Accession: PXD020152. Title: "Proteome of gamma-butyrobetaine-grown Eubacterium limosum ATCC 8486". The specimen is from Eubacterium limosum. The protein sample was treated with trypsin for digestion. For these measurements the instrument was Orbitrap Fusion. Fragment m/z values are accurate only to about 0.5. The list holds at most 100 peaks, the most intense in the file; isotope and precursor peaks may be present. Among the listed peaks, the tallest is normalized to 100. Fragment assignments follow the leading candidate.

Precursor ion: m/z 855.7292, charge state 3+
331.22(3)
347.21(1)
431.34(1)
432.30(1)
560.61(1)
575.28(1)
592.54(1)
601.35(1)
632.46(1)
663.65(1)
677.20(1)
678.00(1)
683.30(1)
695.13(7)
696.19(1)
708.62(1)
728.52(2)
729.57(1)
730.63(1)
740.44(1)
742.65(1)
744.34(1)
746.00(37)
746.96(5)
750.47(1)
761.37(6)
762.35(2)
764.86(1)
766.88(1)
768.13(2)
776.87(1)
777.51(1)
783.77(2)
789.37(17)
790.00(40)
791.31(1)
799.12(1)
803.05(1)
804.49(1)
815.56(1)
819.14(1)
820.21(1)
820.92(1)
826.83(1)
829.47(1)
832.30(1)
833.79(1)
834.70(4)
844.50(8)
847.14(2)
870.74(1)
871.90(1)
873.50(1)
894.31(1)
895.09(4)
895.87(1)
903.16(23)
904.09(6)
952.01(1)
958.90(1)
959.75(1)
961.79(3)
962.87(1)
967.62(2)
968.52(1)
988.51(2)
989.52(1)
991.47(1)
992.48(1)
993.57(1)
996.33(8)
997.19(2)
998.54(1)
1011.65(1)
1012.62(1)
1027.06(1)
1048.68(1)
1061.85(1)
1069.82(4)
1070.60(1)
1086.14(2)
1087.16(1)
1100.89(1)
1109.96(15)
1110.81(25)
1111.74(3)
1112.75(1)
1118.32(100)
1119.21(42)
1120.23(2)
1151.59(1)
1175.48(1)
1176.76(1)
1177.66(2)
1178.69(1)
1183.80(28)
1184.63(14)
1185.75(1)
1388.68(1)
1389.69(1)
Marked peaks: 331.22 b3 | 695.13 y12(2+) | 746.00 y20(3+) | 761.37 b7 | 762.35 b7 isotope | 789.37 y21(3+) | 903.16 y16(2+) | 967.62 y17(2+) | 996.33 y18(2+) | 1069.82 y19(2+) | 1109.96 y20-NH3(2+) | 1118.32 y20(2+) | 1183.80 y21(2+)
Ranking:
1) AQMPFGEPTAM[Oxidation]PGDKDFQPLSER, 0.99
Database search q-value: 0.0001
Observed mass: 2564.166 Da